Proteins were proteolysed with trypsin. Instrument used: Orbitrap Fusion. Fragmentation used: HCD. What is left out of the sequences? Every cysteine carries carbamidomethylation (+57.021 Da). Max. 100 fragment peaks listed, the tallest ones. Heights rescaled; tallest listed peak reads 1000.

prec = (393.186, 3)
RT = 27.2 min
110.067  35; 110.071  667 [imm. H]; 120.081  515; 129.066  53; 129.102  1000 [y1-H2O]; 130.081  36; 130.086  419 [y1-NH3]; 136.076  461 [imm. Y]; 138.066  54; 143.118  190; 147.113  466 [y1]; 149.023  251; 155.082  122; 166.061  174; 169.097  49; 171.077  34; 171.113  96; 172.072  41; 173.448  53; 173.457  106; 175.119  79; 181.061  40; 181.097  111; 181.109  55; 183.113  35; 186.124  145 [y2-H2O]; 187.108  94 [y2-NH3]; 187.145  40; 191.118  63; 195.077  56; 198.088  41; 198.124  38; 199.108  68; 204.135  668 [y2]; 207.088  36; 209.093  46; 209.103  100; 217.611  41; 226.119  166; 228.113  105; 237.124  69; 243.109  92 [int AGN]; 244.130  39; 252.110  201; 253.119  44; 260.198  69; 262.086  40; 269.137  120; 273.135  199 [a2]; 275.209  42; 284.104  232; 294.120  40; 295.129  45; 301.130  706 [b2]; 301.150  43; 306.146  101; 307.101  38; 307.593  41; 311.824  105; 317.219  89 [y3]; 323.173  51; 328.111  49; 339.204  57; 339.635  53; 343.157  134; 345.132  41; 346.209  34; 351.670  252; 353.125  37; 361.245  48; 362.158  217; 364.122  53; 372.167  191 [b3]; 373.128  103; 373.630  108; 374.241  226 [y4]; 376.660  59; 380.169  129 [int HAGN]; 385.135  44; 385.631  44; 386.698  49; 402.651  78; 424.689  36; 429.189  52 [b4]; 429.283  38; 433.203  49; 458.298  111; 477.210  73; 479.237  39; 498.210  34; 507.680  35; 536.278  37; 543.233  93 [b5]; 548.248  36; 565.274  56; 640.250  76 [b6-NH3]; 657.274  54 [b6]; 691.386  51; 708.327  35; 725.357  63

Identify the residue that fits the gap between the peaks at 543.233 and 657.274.
Difference 114.041, in line with asparagine (N) (residue mass 114.043).

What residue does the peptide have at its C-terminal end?
Lysine [K].

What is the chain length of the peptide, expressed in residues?
The peptide is 11 residues long.

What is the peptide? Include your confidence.
YHAGNNM(ox)GIGK
Confidence in the match: 0.99

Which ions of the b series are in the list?
b2, b3, b4, b5 and b6.

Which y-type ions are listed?
y1, y2, y3 and y4.